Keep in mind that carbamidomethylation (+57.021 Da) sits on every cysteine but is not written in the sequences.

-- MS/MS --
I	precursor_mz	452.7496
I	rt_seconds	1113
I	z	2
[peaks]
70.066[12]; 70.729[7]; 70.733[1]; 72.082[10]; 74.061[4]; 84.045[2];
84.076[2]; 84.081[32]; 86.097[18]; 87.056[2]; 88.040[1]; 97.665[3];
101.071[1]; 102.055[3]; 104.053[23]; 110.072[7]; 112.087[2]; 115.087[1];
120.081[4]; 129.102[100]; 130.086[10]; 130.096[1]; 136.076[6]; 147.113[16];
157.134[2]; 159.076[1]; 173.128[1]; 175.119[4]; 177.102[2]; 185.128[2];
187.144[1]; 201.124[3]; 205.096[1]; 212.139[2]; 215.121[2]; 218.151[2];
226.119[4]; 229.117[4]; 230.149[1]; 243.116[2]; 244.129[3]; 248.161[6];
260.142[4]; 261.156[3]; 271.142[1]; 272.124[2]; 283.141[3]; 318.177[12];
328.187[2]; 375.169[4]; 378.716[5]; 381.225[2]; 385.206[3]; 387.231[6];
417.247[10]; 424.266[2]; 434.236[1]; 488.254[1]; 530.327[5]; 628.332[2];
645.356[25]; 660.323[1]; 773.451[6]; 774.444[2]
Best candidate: MKDIVGNK (firm, 99%)
Mods: none
Molecular formula: C38H69N11O12S
Monoisotopic mass: 903.4848 Da
Error: -0.2 ppm
Explained intensity: 76%
Cleavages seen: 7 of 7
Observed mass: 903.485 Da
Order not fixed by the main ion series: none
Marked peaks: 129.10: y(1)-H2O | 84.08: immonium K-NH3 | 645.36: y(6) | 104.05: immonium M | 86.10: immonium L/I | 147.11: y(1) | 318.18: y(3) | 130.09: y(1)-NH3 | 72.08: immonium V | 417.25: y(4) | 773.45: y(7) | 387.23: y(7)++ | 530.33: y(5) | 378.72: y(7)-NH3++ | 375.17: b(3) | 260.14: b(2) | 229.12: internal DI | 261.16: y(2) | 244.13: y(2)-NH3 | 385.21: internal DIVG | 201.12: internal DI-CO | 243.12: b(2)-NH3 | 87.06: immonium N | 628.33: y(6)-NH3 | 328.19: internal DIV | 271.14: internal VGN | 488.25: b(4) | 88.04: immonium D

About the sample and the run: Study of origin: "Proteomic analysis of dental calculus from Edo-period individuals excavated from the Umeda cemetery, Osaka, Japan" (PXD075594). Sample conditions: organism: Homo sapiens; material: dental calculus (archaeological). Protease for the digest: trypsin. Acquisition details: instrument Q Exactive Plus, fragmentation HCD.